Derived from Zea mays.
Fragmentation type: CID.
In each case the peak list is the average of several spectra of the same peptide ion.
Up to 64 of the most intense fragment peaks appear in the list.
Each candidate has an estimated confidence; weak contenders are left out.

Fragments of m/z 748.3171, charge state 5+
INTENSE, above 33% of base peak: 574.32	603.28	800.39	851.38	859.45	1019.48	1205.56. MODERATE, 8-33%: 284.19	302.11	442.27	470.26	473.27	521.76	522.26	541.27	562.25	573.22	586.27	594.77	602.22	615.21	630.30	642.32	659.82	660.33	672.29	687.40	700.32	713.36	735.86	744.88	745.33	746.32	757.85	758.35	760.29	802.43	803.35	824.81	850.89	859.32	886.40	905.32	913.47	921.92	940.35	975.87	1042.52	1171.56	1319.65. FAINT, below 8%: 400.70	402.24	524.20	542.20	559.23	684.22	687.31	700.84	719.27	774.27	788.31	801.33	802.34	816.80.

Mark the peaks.
541.27 y5
642.32 y6
713.36 y7
800.39 y8
400.70 y8++
913.47 y9
1042.52 y10
521.76 y10++
1171.56 y11
586.27 y11++
700.32 y13++
757.85 y14++
802.34 y22+++
559.23 b5
719.27 b6
905.32 b8
760.29 b14++
824.81 b15++
940.35 b17++
975.87 b18++
542.20 b5-NH3
744.88 parent-NH3^5
758.35 y14++ isotope

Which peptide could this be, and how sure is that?
1. QAEETC(+57.02)ADDQKGDAEC(+57.02)AAAW(+15.99)DEVEELSATASHAR (prob. 99%)

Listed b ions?
b5, b6, b8, b14, b15, b17 and b18.

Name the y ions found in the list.
y5, y6, y7, y8, y9, y10, y11, y13, y14 and y22.